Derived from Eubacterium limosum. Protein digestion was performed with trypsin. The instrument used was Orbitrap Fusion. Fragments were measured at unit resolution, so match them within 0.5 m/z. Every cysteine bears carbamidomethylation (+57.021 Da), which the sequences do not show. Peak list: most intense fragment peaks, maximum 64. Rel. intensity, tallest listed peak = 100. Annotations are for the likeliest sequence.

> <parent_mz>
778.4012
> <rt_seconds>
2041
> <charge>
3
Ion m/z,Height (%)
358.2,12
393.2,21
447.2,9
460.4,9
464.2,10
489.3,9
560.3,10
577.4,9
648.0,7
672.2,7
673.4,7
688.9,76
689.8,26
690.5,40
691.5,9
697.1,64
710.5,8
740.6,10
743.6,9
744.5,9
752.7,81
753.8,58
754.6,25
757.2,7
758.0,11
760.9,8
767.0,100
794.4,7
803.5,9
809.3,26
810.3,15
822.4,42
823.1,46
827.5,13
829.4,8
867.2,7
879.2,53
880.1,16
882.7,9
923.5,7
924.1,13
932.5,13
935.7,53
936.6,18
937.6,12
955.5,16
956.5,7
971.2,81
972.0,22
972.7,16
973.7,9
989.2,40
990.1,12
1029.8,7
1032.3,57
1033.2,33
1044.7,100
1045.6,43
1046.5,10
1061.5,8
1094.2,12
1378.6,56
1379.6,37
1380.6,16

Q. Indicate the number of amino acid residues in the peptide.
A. Its length is 20 residues.

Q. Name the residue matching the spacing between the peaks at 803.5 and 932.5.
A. Here the gap is 129.0, a match for glutamate (E) with its residue mass of 129.0.

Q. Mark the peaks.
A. 460.4 [y_4]; 803.5 [y_7 +LTE]; 932.5 [y_8 +E]; 1061.5 [y_9 +E]; 1378.6 [y_12 +PGY]; 879.2 [y_15++ +LHK]; 935.7 [y_16++ +L]; 971.2 [y_17++ +A]; 648.0 [y_17+++]; 1044.7 [y_18++ +F]; 697.1 [y_18+++]; 740.6 [y_19+++ +M]; 393.2 [b_3 +NMF]; 464.2 [b_4 +A]; 577.4 [b_5 +L]; 827.5 [b_7 +LH]; 955.5 [b_8 +K]; 1029.8 [b_18++]; 1094.2 [b_19++ +E]; 447.2 [b_4-NH3]; 560.3 [b_5-NH3]; 757.2 [b_13-H2O++]; 690.5 [y_6 or b_6]; 822.4 [y_14++ or b_14++]; 956.5 [b_8 13C]; 1379.6 [y_12 13C]

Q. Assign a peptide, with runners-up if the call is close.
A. NMFALLHKPGYEELTEALEK [near certain]

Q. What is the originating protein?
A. Glucose-6-phosphate isomerase (pgi, A0AAC9W4A1), residues 422 to 441 (not unique: other genes encoding it, 1).

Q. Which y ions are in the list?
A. y4, y7, y8, y9, y12, y15, y16, y17, y18 and y19.

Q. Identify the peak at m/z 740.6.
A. The ion at m/z 740.6 is y_19+++, corresponding to the last 19 residues (MFALLHKPGYEELTEALEK), charge 3+.